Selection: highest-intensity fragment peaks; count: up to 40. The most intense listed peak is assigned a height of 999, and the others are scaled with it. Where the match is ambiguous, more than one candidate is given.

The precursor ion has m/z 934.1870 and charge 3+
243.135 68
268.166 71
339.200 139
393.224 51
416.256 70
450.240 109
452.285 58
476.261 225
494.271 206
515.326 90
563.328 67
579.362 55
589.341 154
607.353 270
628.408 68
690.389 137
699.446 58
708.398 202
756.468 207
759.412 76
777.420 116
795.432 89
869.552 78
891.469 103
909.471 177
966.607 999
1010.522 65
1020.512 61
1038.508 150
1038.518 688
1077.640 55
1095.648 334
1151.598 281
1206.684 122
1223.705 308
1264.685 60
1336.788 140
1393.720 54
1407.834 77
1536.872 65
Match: (itraq4)-TFTITSNEILEALQEPLGAIVGAIR, 0.99
PTMs: an iTRAQ 4-plex tag on the N-terminus | Share of listed intensity explained: 94% | Backbone bonds with an ion: 20 of 24 | From protein: Cell shape-determining protein MreB (mreB, A0A2W1KDQ0) | Position in protein: 249-273 | Measured neutral mass: 2799.539 Da
Matched peaks: int EI at 243.14, int PLG at 268.17, int PLGA at 339.20, b2 at 393.22, y4 at 416.26, int PLGAI at 452.29, b3-H2O at 476.26, b3 at 494.27, y5 at 515.33, a4 at 579.36, b4-H2O at 589.34, b4 at 607.35, y6 at 628.41, b5-H2O at 690.39, y7 at 699.45, b5 at 708.40, y8 at 756.47, b6-H2O at 777.42, b6 at 795.43, y9 at 869.55, b7-H2O at 891.47, b7 at 909.47, y10 at 966.61, a8 at 1010.52, b8-H2O at 1020.51, b8 at 1038.52, y11-H2O at 1077.64, y11 at 1095.65, b9 at 1151.60, y12-NH3 at 1206.68, y12 at 1223.71, b10 at 1264.69, y13 at 1336.79, b11 at 1393.72, y14 at 1407.83, y15 at 1536.87

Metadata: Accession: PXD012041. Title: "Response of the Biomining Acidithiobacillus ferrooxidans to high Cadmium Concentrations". The sample was prepared from Acidithiobacillus ferrooxidans ATCC 53993. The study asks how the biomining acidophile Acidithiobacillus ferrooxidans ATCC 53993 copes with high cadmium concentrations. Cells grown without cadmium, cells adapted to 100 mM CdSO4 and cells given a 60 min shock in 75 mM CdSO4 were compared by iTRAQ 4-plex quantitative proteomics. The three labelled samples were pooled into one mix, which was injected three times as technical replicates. Sample conditions: strain: ATCC 53993; material: cells; itraq mix: control (114), adapted to 100 mM CdSO4 (115), 60 min shock in 75 mM CdSO4 (116). Enzymatic digestion was performed using trypsin. Note that the instrument was TripleTOF 5600.